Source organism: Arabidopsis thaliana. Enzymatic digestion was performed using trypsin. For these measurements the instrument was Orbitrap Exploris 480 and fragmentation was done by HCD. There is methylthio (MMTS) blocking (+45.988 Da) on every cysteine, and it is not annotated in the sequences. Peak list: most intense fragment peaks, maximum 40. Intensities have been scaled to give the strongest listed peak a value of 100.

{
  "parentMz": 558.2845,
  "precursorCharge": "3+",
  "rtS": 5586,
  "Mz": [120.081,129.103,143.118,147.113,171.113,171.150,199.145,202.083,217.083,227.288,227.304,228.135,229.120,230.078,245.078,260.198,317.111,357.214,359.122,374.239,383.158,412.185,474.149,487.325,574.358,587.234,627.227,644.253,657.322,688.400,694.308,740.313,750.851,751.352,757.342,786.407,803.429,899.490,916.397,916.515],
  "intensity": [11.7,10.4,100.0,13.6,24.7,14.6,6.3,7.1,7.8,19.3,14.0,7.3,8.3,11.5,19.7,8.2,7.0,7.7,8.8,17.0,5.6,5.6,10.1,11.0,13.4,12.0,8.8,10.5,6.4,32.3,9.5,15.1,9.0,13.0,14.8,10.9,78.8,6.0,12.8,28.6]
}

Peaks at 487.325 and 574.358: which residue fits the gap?
The spacing comes out at 87.033. That corresponds to serine (S), residue mass 87.032.

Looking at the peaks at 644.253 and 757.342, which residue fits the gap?
The residue mass of leucine or isoleucine (L/I) is 113.084, which matches the gap of 113.089.

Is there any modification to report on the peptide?
No, there is none to report.

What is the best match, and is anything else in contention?
GLDEDNLLDNSLNLK
Match confidence: secure

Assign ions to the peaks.
129.103 is y1-H2O, 143.118 is a2, 147.113 is y1, 171.113 is b2, 202.083 is int. NS, 217.083 is int. DE-CO, 228.135 is int. NL, 229.120 is int. LD, 230.078 is int. DN, 245.078 is int. DE, 260.198 is y2, 317.111 is int. DNS, 357.214 is y3-NH3, 359.122 is int. EDN, 374.239 is y3, 474.149 is int. DEDN, 487.325 is y4, 574.358 is y5, 627.227 is b6-NH3, 644.253 is b6, 688.400 is y6, 740.313 is b7-NH3, 757.342 is b7, 786.407 is y7-NH3, 803.429 is y7, 899.490 is y8-NH3, 916.515 is y8

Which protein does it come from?
Uncharacterized protein (At5g06590, A0A178UL20), residues 145 to 159.

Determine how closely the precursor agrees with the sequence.
Theoretical m/z = 558.2845, thus error = +0.1 ppm.

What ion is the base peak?
m/z 143.118 is a2: the first 2 residues (GL), charge 1+, minus CO.

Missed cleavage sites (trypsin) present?
No missed sites.